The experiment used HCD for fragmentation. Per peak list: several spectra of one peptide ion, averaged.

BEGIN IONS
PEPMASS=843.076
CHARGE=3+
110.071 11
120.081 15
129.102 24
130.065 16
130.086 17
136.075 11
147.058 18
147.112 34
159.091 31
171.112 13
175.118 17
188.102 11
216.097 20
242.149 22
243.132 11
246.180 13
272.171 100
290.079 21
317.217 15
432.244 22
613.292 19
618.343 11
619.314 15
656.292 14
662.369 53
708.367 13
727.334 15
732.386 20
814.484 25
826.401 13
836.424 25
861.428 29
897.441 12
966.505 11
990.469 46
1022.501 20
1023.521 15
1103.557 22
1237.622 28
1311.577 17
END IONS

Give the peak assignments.
147.112  y1 +K
246.180  y2 +V
317.217  y3 +A
432.244  y4 +D
618.343  y6 +SV
732.386  y7 +N
861.428  y8 +E
990.469  y9 +E
1103.557  y10 +L
216.097  b2 +NT
708.367  b6
836.424  b7 +Q
1022.501  b8 +W
1311.577  b10 +C[Propionamide]D
656.292  b10^2
129.102  y1-H2O
130.086  y1-NH3
188.102  a2
171.112  int(AV)
243.132  int(LE)
290.079  int(C[Propionamide]D)
110.071  Imm-H
159.091  Imm-W
1023.521  b8 iso1

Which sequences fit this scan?
NTLLHEQWC[Propionamide]DLLEENSVDAVK
Confidence in the match: high, 99%

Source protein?
DNA-directed RNA polymerase subunit beta' (rpoC, P0A8T7), residues 861 to 881.